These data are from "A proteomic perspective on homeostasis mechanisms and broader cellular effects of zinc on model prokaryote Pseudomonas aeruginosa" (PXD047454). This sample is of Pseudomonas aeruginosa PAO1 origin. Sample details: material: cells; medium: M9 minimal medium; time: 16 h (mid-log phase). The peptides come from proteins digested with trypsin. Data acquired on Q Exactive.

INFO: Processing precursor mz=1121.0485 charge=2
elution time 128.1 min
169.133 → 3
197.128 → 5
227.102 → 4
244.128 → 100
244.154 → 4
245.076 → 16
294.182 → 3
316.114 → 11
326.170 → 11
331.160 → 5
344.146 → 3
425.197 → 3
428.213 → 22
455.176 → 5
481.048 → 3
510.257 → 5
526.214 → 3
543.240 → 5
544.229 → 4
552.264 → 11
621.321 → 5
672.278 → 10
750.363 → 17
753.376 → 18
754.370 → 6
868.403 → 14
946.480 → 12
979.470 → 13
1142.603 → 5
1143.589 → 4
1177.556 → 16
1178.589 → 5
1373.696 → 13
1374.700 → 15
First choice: EVDEAQPVPVPTPEPLDPSPQ, probability 99%
Share of listed intensity explained: 79%
Backbone bonds with an ion: 9 of 20
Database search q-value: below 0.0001
Protein: Outer membrane protein assembly factor BamE (bamE, O68562)
Protein's organism: Pseudomonas aeruginosa
Order not shown by the fragments: E1-D3, E4-Q6, P7-V8, P9-T12, P13-E14, P15-L16, P20-Q21
Interpreted peaks: y2 244.128 | y4 428.213 | y7 753.376 | int. DE 245.076 | y13 M+1 1374.700 | b8 868.403 | y13 1373.696 | y9 979.470 | int. PEPLD 552.264 | int. PLD 326.170 | int. DEA 316.114 | b6 672.278 | int. PV 197.128 | int. PVPTPE 621.321 | y5 543.240 | y3 331.160 | int. PLDPS 510.257 | b4-H2O 455.176 | y2-NH3 227.102 | int. PV-CO 169.133 | b5-H2O 526.214 | int. PVP 294.182 | b3 344.146